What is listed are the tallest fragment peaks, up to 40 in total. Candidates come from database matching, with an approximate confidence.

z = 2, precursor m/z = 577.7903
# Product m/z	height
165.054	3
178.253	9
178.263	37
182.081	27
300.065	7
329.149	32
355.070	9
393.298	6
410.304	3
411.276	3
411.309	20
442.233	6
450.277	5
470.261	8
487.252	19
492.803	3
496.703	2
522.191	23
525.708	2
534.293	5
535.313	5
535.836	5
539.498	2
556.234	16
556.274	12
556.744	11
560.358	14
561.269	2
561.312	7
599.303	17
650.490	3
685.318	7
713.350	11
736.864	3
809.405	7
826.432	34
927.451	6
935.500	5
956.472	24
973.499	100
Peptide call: NILEENLFY (confidence 99%)
Modified residues: none; Elemental formula: C54H79N11O17; Bond coverage: 6 of 8; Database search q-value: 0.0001; Source protein: Sterile alpha motif domain-containing protein 9-like (SAMD9L, Q8IVG5); Protein positions: 1014-1022; Species: Homo sapiens; Observed mass: 1153.566 Da; Order not fixed by the main ion series: N1-I2, L3-E4
Annotation: 182.081 [y(1)]; 329.149 [y(2)]; 442.233 [y(3)]; 470.261 [b(4)]; 556.274 [y(4)]; 599.303 [b(5)]; 685.318 [y(5)]; 713.350 [b(6)]; 809.405 [b(7)-NH3]; 826.432 [b(7)]; 927.451 [y(7)]; 956.472 [b(8)-NH3]; 973.499 [b(8)]

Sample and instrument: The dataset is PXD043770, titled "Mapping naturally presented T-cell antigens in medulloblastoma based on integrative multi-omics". This one is from Homo sapiens. Experimental condition: material: brain tumor tissue; clinical group: medulloblastoma; extract: HLA class I immunoprecipitation (W6/32). Sample preparation did not include digestion with a protease. The spectra come from Orbitrap Fusion Lumos, and fragmentation was by CID.